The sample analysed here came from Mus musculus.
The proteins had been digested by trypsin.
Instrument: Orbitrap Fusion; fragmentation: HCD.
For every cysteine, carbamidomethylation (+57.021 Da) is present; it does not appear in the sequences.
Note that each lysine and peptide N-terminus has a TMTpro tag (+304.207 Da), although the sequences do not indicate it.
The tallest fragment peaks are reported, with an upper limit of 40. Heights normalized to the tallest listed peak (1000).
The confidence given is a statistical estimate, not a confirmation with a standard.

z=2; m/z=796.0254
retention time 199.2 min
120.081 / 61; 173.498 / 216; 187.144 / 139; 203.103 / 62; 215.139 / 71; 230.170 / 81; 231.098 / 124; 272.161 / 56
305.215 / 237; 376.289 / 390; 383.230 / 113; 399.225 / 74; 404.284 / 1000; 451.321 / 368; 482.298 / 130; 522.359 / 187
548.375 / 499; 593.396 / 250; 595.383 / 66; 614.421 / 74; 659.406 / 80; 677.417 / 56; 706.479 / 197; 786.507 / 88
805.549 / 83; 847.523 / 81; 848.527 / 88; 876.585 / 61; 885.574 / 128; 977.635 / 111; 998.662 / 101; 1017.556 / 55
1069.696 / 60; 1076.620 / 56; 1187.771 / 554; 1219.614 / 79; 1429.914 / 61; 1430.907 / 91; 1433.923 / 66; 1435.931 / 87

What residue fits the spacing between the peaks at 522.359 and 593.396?
Measured gap 71.037 versus residue mass 71.037: a match to alanine (A).

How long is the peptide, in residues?
The peptide has 10 residues.

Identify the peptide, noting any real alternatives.
VPITAVIAAK, 99%

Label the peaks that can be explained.
- y1, 451.321
- y2, 522.359
- y3, 593.396
- y4, 706.479
- y5, 805.549
- y6, 876.585
- y7, 977.635
- y9, 1187.771
- b1, 404.284
- b3, 614.421
- b5, 786.507
- b6, 885.574
- b7, 998.662
- b8, 1069.696
- a1, 376.289
- internal IT-CO, 187.144
- internal IT, 215.139
- internal TAV, 272.161
- internal PITA, 383.230
- internal PITAV, 482.298
- internal PITAVI, 595.383
- intact tag, 305.215

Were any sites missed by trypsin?
No.

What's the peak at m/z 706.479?
Peak m/z 706.479 -> y4: the last 4 residues (IAAK), charge 1+.

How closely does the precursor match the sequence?
theoretical_mz=796.0256; error=-0.2 ppm.

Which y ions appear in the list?
y1, y2, y3, y4, y5, y6, y7 and y9.